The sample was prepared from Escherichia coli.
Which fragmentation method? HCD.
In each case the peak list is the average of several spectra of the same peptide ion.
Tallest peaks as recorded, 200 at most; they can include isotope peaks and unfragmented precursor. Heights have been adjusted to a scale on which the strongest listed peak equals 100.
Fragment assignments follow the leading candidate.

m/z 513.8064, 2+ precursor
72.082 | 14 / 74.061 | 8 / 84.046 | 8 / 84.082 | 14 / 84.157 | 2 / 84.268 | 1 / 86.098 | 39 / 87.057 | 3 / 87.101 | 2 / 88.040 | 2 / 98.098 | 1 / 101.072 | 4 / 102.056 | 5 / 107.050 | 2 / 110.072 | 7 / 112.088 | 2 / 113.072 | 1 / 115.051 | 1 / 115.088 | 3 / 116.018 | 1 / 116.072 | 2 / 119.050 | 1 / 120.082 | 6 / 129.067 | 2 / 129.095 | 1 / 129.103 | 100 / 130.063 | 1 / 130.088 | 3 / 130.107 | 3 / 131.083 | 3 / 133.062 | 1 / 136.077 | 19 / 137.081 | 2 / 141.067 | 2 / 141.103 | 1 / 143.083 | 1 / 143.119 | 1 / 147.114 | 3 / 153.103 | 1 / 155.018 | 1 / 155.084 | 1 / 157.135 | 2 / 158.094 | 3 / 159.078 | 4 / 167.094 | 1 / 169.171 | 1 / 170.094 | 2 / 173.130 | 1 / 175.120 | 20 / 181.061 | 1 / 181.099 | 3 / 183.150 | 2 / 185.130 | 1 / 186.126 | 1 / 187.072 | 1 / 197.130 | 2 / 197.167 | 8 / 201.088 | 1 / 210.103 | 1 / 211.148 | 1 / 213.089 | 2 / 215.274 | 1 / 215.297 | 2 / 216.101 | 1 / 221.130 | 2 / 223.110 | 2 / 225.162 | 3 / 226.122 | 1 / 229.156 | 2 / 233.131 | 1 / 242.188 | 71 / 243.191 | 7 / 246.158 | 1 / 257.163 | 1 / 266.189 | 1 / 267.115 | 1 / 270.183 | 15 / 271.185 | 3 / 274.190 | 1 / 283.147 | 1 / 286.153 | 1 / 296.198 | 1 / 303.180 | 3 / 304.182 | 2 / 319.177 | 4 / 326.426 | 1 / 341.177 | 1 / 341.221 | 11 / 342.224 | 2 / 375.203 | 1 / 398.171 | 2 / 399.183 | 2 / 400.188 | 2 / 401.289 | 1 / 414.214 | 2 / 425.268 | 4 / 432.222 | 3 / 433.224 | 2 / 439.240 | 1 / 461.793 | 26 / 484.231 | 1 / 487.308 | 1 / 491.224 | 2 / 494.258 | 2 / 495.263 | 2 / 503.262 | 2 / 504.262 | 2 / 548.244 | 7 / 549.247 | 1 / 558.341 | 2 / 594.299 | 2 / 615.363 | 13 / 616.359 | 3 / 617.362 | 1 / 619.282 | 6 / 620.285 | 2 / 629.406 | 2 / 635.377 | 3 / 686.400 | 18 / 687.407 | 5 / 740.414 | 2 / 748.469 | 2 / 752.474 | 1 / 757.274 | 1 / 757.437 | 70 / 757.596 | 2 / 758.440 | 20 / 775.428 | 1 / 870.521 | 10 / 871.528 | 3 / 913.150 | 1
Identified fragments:
m/z 72.082: immonium V
m/z 86.098: immonium L/I
m/z 87.057: immonium N
m/z 87.101: immonium L/I M+1
m/z 101.072: internal AG-CO
m/z 112.088: immonium R-NH3
m/z 115.088: internal AA-CO
m/z 129.067: internal AG
m/z 129.103: a1
m/z 130.107: a1 M+1
m/z 143.083: internal AA
m/z 157.135: internal IA-CO
m/z 158.094: y1-NH3
m/z 175.120: y1
m/z 185.130: internal IA
m/z 242.188: a2
m/z 243.191: a2 M+1
m/z 257.163: y2-NH3
m/z 270.183: b2
m/z 271.185: b2 M+1
m/z 274.190: y2
m/z 341.221: b3
m/z 342.224: b3 M+1
m/z 487.308: y4
m/z 558.341: y5
m/z 615.363: y6
m/z 616.359: y6 M+1
m/z 617.362: y6 M+2
m/z 686.400: y7
m/z 687.407: y7 M+1
m/z 740.414: y8-NH3
m/z 757.437: y8
m/z 758.440: y8 M+1
m/z 870.521: y9
m/z 871.528: y9 M+1
First choice: [+57.0215]-VIAAGANVVR, probability 0.99
Modifications: carbamidomethylation on the N-terminus; Molecular formula: C44H79N15O13; Intensity explained: 64%; Cleavages seen: 8 of 9; Taxon: Escherichia coli